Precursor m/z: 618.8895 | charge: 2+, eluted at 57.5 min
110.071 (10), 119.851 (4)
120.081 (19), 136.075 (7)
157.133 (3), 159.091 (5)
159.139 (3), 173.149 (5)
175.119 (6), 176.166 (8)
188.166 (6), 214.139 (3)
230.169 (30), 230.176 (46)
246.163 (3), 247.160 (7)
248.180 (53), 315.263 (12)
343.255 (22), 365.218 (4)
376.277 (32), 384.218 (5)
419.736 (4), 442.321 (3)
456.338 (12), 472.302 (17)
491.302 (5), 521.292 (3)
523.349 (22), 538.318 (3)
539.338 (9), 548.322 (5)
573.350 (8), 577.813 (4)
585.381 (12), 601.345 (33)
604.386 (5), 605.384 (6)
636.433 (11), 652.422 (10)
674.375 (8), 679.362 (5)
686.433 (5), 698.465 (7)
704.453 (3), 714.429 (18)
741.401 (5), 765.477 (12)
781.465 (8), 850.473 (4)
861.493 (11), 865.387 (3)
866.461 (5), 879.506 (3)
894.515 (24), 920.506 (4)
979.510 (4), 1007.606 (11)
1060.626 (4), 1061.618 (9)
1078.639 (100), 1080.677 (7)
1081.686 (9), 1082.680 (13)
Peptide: GGK[+229.1629]EFLK[+229.1629] (toss-up, 60%)
Precursor neutral mass: 1235.764 Da
Peak labels:
110.071 (10) [?], 119.851 (4) [?]
120.081 (19) [F immonium], 136.075 (7) [?]
157.133 (3) [?], 159.091 (5) [?]
159.139 (3) [?], 173.149 (5) [?]
175.119 (6) [?], 176.166 (8) [?]
188.166 (6) [?], 214.139 (3) [?]
230.169 (30) [tag ion], 230.176 (46) [?]
246.163 (3) [?], 247.160 (7) [?]
248.180 (53) [?], 315.263 (12) [?]
343.255 (22) [?], 365.218 (4) [?]
376.277 (32) [y1], 384.218 (5) [?]
419.736 (4) [?], 442.321 (3) [?]
456.338 (12) [?], 472.302 (17) [b3]
491.302 (5) [?], 521.292 (3) [?]
523.349 (22) [?], 538.318 (3) [?]
539.338 (9) [?], 548.322 (5) [?]
573.350 (8) [?], 577.813 (4) [?]
585.381 (12) [?], 601.345 (33) [b4]
604.386 (5) [?], 605.384 (6) [?]
636.433 (11) [y3], 652.422 (10) [?]
674.375 (8) [?], 679.362 (5) [?]
686.433 (5) [?], 698.465 (7) [?]
704.453 (3) [?], 714.429 (18) [?]
741.401 (5) [?], 765.477 (12) [y4]
781.465 (8) [?], 850.473 (4) [?]
861.493 (11) [b6], 865.387 (3) [?]
866.461 (5) [?], 879.506 (3) [?]
894.515 (24) [?], 920.506 (4) [?]
979.510 (4) [?], 1007.606 (11) [?]
1060.626 (4) [?], 1061.618 (9) [?]
1078.639 (100) [?], 1080.677 (7) [?]
1081.686 (9) [?], 1082.680 (13) [?]

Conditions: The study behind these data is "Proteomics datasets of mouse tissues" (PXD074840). The sample derives from Mus musculus. Conditions of this sample: strain: C57BL/6N; sex: male and female mixed in TMT set. Digested with trypsin. For these measurements the instrument was Orbitrap Exploris 240 and fragmentation was done by HCD.